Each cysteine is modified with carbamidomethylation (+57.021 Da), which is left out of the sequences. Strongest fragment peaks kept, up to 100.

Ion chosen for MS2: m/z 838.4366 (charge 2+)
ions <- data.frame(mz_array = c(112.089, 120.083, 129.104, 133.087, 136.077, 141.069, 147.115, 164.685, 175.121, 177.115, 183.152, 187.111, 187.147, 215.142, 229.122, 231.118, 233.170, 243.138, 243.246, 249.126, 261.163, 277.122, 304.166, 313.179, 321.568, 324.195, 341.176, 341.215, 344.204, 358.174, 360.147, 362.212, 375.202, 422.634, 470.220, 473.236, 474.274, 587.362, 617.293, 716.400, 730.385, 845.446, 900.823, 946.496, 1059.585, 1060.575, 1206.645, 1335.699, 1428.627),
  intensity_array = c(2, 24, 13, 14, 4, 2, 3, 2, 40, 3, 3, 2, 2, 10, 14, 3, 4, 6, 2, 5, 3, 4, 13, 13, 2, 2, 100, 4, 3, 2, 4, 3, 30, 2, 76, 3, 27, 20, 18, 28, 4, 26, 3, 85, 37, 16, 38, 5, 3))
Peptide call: TM[Oxidation]AVTPITLSGNLGER
Assignment confidence: 90%
PTMs: oxidation on M2 | Elemental formula: C70H122N20O25S | Theoretical neutral mass: 1674.8611 Da | Protein match: Uncharacterized protein LOC113505490 (LOC113505490, A0A7E5WV35) | Residues: 2-17 | Observed mass: 1674.859 Da
Fragment annotation:
m/z 112.089: imm. R-NH3
m/z 175.121: y1
m/z 304.166: y2
m/z 474.274: y4
m/z 617.293: b6
m/z 730.385: b7
m/z 845.446: y8
m/z 946.496: y9
m/z 1059.585: y10

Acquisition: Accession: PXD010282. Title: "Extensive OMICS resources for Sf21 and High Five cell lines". The study covers Spodoptera frugiperda and Trichoplusia ni. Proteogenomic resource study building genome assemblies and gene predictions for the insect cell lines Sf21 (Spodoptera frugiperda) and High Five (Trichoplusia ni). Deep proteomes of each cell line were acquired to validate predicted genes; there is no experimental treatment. Sample conditions: strain: Sf21; material: cells; extract: tryptic peptides, high pH reversed-phase prefractionated; method: MaxQuant Andromeda peak list, HCD FTMS. The proteins had been digested by trypsin. Fragments with a clear isotope pattern were recalculated as singly charged ions.